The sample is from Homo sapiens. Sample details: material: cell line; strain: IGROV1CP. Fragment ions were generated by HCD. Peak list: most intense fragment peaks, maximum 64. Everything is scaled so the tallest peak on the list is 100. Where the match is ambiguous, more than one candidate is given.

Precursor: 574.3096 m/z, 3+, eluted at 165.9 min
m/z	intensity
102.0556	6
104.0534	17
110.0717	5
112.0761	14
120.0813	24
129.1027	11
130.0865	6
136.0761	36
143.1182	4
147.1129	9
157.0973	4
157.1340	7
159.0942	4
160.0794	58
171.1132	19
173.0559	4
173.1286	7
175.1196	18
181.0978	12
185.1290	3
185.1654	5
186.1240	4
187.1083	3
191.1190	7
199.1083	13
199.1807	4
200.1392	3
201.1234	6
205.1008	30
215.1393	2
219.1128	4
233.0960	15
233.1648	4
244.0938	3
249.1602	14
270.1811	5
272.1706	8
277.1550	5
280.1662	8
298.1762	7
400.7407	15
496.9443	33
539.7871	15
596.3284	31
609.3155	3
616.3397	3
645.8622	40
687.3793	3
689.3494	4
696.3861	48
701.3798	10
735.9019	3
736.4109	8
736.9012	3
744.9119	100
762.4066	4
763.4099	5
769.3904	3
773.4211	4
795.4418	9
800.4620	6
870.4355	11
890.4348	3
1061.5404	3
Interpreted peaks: y1 +R at 175.1196; y6++ at 400.7407; y8++ +YD at 539.7871; y9++ +L at 596.3284; y10++ +V at 645.8622; y11++ +T at 696.3861; y12++ +P at 744.9119; y12+++ at 496.9443; y13++ +T at 795.4418; b2 +MT at 233.0960; y8-NH3 at 1061.5404; y11-H2O++ at 687.3793; y12-H2O++ at 735.9019; a2 at 205.1008; int TP-CO at 171.1132; int TV-CO at 173.1286; int TP-H2O at 181.0978; int TP at 199.1083; int TV at 201.1234; int LY-CO at 249.1602; int LY at 277.1550; int PTV-H2O at 280.1662; int PTV at 298.1762; int PTVLYD at 689.3494; Imm-E at 102.0556; Imm-M at 104.0534; Imm-Y at 136.0761
Leading candidate: MTPTVLYDVQELRR [0.99]
Chemical formula: C75H125N21O23S | Mass error: +5.3 ppm | Intensity explained: 66% | Protein: Annexin A4 (ANXA4, P09525) | Neutral mass: 1719.907 Da